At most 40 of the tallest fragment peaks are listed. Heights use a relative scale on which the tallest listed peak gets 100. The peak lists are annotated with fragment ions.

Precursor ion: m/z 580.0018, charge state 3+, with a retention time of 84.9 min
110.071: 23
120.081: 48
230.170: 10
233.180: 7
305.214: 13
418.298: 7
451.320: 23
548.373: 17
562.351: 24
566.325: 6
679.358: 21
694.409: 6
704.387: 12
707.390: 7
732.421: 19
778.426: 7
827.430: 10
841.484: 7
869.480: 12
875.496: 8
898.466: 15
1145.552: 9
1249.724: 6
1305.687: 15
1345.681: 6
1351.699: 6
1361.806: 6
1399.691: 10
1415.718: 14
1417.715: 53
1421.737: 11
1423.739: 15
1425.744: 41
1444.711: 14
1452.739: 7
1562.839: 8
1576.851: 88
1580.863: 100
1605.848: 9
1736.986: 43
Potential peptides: none found
Observed mass: 1736.984 Da

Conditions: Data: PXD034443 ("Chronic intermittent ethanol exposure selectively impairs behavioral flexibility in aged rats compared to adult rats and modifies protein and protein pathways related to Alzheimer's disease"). Species of origin: Rattus norvegicus. Recorded for this sample: material: hippocampus; time: aged (70 weeks old at start); tmt mix: ethanol gavage and water gavage rats; fraction: 17. Proteins were proteolysed with trypsin. Instrument | Q Exactive HF.